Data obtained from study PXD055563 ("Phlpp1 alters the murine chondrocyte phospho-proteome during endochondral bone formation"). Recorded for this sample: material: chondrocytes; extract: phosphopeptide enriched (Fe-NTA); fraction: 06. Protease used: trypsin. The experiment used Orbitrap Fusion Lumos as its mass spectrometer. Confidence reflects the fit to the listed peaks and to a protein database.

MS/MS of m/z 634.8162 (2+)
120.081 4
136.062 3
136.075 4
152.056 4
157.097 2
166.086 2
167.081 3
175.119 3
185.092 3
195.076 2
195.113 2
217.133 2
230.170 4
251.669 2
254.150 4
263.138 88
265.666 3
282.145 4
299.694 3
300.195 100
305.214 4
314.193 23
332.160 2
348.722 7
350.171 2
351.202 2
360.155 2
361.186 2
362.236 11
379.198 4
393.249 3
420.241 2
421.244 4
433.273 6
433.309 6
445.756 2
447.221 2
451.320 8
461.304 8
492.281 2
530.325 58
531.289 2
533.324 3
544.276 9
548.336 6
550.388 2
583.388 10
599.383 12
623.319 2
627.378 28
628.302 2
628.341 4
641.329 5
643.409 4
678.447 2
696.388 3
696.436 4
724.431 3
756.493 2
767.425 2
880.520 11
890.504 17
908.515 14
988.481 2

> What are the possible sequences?
[TMTpro]-GVS[Phospho]PPPSPF
Estimated confidence: firm
Alternative assignments: none in contention

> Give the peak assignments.
imm F (120.08), PS-CO internal (157.10), y_1+ (166.09), PS-H2O internal (167.08), PS internal (185.09), PP internal (195.11), y_2+ (263.14), PPS internal (282.15), intact tag (305.21), y_3-H2O+ (332.16), y_3+ (350.17), b_1+ (362.24), PPPS internal (379.20), a_2+ (433.31), y_4+ (447.22), b_2+ (461.30), b_3-H3PO4+ (530.33), y_5+ (544.28), y_6-H2O+ (623.32), b_4-H3PO4+ (627.38), b_3+ (628.30), y_6+ (641.33), b_5-H3PO4+ (724.43), b_7-H3PO4+ (908.52), b_7-H2O+ (988.48)

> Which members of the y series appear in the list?
y1, y2, y3, y4, y5 and y6.

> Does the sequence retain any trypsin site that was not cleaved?
Zero missed sites.

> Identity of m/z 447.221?
At m/z 447.221: y_4+, corresponding to the last 4 residues (PSPF), charge 1+.